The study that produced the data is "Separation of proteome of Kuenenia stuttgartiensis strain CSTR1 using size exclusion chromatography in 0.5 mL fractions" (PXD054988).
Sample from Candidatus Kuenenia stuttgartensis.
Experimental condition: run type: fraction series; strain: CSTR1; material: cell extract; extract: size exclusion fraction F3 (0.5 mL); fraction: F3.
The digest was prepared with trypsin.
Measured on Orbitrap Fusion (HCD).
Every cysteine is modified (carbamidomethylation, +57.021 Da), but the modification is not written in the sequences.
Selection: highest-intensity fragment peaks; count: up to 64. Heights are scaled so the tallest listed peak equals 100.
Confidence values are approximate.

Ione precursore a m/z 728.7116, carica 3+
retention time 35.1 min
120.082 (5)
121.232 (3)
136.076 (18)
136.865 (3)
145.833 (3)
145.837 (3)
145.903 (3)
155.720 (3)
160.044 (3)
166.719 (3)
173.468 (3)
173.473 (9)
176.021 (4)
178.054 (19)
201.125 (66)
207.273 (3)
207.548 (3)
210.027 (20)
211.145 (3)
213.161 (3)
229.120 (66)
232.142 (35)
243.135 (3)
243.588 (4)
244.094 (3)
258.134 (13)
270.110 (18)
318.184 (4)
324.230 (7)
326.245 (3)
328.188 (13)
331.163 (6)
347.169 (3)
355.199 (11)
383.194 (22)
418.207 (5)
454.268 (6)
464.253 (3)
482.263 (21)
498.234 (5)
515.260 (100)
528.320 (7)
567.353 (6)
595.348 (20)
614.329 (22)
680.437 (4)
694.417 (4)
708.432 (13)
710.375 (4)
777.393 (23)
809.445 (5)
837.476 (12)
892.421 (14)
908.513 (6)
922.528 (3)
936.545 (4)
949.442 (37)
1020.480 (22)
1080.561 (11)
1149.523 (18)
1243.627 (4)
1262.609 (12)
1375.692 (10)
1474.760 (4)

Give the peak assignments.
Imm-Y = 136.076, a2 = 201.125, int IV = 213.161, b2 = 229.120, y2 = 232.142, int LE = 243.135, int AGD = 244.094, y5++ = 258.134, int PGD = 270.110, int IVL = 326.245, b3 = 328.188, y3 = 347.169, int PGDI = 383.194, y4 = 418.207, a5 = 454.268, b5-H2O = 464.253, b5 = 482.263, y5-NH3 = 498.234, y5 = 515.260, int PGDIVL = 595.348, y6 = 614.329, b7 = 710.375, y7 = 777.393, b8 = 809.445, y8 = 892.421, b9 = 922.528, y9 = 949.442, y10 = 1020.480, y11 = 1149.523, y12 = 1262.609, y13 = 1375.692, y14 = 1474.760

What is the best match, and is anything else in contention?
DIVPGDIVLLEAGDYVPADGR
Probability correct: 95%

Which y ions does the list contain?
y2, y3, y4, y5, y6, y7, y8, y9, y10, y11, y12, y13 and y14.

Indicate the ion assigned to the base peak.
The m/z 515.260 peak is y5, meaning the last 5 residues (PADGR), charge 1+.